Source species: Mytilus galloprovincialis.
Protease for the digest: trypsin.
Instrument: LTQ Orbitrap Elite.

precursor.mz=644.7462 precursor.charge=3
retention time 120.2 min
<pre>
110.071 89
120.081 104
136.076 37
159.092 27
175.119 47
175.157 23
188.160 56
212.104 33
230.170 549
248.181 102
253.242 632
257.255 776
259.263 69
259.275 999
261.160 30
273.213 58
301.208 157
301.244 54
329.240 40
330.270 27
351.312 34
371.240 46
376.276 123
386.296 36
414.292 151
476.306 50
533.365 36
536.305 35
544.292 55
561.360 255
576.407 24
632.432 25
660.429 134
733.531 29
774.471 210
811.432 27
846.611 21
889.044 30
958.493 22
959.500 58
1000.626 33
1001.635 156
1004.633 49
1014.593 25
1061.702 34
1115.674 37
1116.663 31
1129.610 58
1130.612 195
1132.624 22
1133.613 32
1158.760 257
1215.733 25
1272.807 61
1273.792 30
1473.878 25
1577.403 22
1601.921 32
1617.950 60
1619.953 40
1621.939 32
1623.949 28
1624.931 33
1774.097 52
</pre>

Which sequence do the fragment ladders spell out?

Precursor neutral mass is 1931.217 Da (m/z 644.7462, charge state 3+).

y fragments, read from the C-terminus, starting with one water and one proton (19.018):
y1 376.276: +357.258 = K(+229.16)
y2 733.531: +357.255 = K(+229.16)
y3 846.611: +113.080 = L/I
y 1061.702: +215.091 = a gap that could be N + T, or Q + S
y 1158.760: +97.058 = P
y 1272.807: +114.047 = N
From the last y ion to the intact peptide (MH+): 659.42 = residues left unassigned

b-ion series, N-terminus onward, starting at 1.007 (a proton):
b1 301.208: +300.201 = A with the terminal +229.16
b2 414.292: +113.084 = L/I
b3 561.360: +147.068 = F
b4 660.429: +99.069 = V
b5 774.471: +114.042 = N

The steps fix [TMT6plex]-ALFVNP(215.091 Da)LK[TMT6plex]K[TMT6plex], where a mass stands for residues that they leave open. Leu and Ile weigh the same, so both are written L.

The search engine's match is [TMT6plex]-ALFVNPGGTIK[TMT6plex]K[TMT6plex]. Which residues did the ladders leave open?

- GGT: calculated 215.091, observed 215.091
Total: 1931.218 Da calculated, 1931.217 Da from the precursor.

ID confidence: secure, 99%
Peak identities:
| m/z | ion |
|---|---|
| 230.170 | intact tag |
| 1158.760 | y7 |
| 561.360 | b3 |
| 774.471 | b5 |
| 301.208 | b1 |
| 414.292 | b2 |
| 660.429 | b4 |
| 376.276 | y1 |
| 120.081 | imm(F) |
| 1272.807 | y8 |
| 273.213 | a1 |
| 533.365 | a3 |
| 386.296 | a2 |
| 1061.702 | y6 |
| 212.104 | PGG internal |
| 733.531 | y2 |
| 632.432 | a4 |
| 846.611 | y3 |